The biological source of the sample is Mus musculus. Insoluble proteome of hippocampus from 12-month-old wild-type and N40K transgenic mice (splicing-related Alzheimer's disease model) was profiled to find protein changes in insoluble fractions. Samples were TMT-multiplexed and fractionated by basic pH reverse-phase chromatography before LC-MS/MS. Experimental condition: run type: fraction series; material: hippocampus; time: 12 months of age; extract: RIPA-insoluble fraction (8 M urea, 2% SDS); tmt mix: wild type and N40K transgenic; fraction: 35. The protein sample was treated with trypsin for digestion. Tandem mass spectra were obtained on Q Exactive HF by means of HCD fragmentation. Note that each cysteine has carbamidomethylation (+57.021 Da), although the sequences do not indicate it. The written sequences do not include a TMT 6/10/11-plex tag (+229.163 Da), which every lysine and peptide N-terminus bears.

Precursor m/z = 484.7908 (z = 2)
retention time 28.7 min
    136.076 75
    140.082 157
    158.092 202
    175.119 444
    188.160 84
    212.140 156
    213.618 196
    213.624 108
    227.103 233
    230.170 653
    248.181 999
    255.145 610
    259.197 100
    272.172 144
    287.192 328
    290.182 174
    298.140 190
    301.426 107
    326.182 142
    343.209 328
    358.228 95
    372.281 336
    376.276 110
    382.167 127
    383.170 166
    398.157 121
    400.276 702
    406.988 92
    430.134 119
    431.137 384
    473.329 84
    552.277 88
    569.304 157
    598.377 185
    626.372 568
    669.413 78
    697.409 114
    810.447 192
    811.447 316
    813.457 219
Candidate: GLPEAPR
Certainty: almost certain
Other contenders: none found
Molecular formula: C40[13C]4H74N11[15N]O12; Monoisotopic mass: 967.5654 Da; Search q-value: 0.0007; Measured neutral mass: 967.567 Da; Order taken from the database: P3-E4
Assignments:
158.092,y1-17
175.119,y1
227.103,int. PE
230.170,whole tag
255.145,y2-17
259.197,a1
272.172,y2
287.192,b1
298.140,int. PEA
326.182,y3-17
343.209,y3
372.281,a2
400.276,b2
552.277,y5-17
569.304,y5
598.377,a4
626.372,b4
669.413,a5
697.409,b5